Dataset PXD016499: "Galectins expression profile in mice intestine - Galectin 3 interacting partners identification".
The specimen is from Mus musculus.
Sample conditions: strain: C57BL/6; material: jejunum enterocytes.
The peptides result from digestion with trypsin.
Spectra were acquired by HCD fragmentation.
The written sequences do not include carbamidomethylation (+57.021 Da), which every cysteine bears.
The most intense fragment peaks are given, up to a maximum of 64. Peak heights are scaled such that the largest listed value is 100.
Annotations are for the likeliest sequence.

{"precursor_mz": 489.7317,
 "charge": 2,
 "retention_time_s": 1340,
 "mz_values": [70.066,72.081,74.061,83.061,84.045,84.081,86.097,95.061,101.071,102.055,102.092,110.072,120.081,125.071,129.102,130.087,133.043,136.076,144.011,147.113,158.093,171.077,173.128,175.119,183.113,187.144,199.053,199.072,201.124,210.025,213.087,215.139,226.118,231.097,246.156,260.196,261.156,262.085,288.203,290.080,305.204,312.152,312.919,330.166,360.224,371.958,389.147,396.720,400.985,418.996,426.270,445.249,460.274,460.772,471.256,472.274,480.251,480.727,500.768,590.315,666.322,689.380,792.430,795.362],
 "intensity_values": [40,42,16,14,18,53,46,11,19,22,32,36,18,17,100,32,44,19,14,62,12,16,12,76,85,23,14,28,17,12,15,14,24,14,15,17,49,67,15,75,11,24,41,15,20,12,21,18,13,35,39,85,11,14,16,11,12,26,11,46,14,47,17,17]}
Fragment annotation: 72.081 is immonium V | 74.061 is immonium T | 84.045 is immonium E-H2O | 84.081 is immonium K-NH3 | 102.055 is immonium E | 129.102 is y1-H2O | 130.087 is y1-NH3 | 133.043 is a1 | 147.113 is y1 | 261.156 is y2 | 262.085 is a2 | 290.080 is b2 | 330.166 is internal-EVT | 360.224 is y3 | 389.147 is b3 | 471.256 is y4-H2O | 480.727 is p-H2O++ | 590.315 is y5 | 689.380 is y6
Candidate: CEVTEVNK
ID confidence: secure, 99%
Precursor error: +0.1 ppm; Bond coverage: 5 of 7; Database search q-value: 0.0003; Source protein: Activator of 90 kDa heat shock protein ATPase homolog 1 (Ahsa1, Q8BK64); Species: Mus musculus; Observed mass: 977.449 Da